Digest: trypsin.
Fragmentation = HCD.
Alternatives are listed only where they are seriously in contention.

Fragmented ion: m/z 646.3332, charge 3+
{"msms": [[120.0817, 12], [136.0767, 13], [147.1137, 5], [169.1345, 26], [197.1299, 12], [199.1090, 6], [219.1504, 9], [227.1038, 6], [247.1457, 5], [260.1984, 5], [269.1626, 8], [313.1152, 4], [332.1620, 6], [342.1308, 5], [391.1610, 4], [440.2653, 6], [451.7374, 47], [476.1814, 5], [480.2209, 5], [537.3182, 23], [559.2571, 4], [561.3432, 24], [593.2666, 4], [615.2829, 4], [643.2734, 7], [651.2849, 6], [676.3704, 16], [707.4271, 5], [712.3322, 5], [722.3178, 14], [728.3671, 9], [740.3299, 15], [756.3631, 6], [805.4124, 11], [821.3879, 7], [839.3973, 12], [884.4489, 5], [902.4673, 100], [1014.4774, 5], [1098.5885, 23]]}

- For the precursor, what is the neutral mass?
  First m/z − 1.00728, then × 3: 1935.978 Da.

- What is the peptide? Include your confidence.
  VFN[Deamidated]GASYVPVPEDGPFLK [99%]

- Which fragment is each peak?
  120.0817 → imm. F
136.0767 → imm. Y
147.1137 → y(1)
169.1345 → VP-CO internal
197.1299 → VP internal
199.1090 → PE-CO internal
219.1504 → a(2)
227.1038 → PE internal
247.1457 → b(2)
260.1984 → y(2)
342.1308 → PED internal
391.1610 → FN[Deamidated]GA internal
451.7374 → y(8)²⁺
559.2571 → b(6)-H2O
561.3432 → y(5)
643.2734 → PEDGPF internal
676.3704 → y(6)
712.3322 → a(7)
722.3178 → b(7)-H2O
740.3299 → b(7)
805.4124 → y(7)
821.3879 → b(8)-H2O
839.3973 → b(8)
884.4489 → y(8)-H2O
902.4673 → y(8)
1098.5885 → y(10)

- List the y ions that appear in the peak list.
  y1, y2, y5, y6, y7, y8 and y10.

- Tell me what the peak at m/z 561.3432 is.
  The identity of the m/z 561.3432 peak is y(5): the last 5 residues (GPFLK), charge 1+.